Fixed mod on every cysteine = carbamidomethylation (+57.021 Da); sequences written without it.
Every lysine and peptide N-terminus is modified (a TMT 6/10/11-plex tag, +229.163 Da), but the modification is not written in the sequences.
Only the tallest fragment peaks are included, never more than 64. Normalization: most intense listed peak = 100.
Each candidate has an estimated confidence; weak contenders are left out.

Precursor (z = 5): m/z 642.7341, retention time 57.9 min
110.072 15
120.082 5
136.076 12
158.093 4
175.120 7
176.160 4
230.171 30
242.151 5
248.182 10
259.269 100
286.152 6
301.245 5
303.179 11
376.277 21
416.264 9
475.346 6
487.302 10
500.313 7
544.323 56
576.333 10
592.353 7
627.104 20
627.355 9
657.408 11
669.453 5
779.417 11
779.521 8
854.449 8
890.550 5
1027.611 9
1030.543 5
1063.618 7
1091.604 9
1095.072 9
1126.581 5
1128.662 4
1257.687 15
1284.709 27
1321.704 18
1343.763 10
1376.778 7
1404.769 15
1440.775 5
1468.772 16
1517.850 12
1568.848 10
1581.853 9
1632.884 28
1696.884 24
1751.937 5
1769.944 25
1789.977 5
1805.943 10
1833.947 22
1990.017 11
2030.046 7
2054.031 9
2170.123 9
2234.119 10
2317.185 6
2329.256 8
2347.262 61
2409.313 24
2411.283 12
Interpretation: KM[+15.9949]YGHTEFIN[+0.9840]HYGPTEATIGAIAGR
Confidence: confident, 98%
Formula: C138[13C]8H223N35[15N]2O42S
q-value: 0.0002
Protein match: Surfactin synthase subunit 2 (srfAB, Q04747)
Protein positions: 1777-1801
Protein's organism: Bacillus subtilis
Order taken from the database: K1-H5, T6-E7, Y12-G13, P14-T18, A23-G24
Assignments: 110.072 [Imm-H], 120.082 [Imm-F], 136.076 [Imm-Y], 158.093 [y1-NH3], 175.120 [y1], 230.171 [cleaved tag], 242.151 [int(IGA)], 286.152 [y3-NH3], 303.179 [y3], 416.264 [y4], 487.302 [y5], 544.323 [y6], 657.408 [y7], 890.550 [b4-CH4SO], 1027.611 [b5-CH4SO], 1063.618 [a5], 1091.604 [b5], 1128.662 [b6-CH4SO], 1321.704 [b7], 1404.769 [b8-CH4SO], 1440.775 [a8], 1468.772 [b8], 1517.850 [b9-CH4SO], 1581.853 [b9], 1632.884 [b10-CH4SO], 1696.884 [b10], 1769.944 [b11-CH4SO], 1805.943 [a11], 1833.947 [b11], 2054.031 [b13], 2234.119 [b15-H2O], 2317.185 [b16-CH4SO]

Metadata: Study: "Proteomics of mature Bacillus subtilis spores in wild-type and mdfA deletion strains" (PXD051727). Species of origin: Bacillus subtilis PY79. Experimental condition: strain: PY79; material: mature spores; extract: high pH reversed-phase peptide fraction; fraction: 4. The proteins underwent trypsin digestion. Source instrument: Orbitrap Fusion.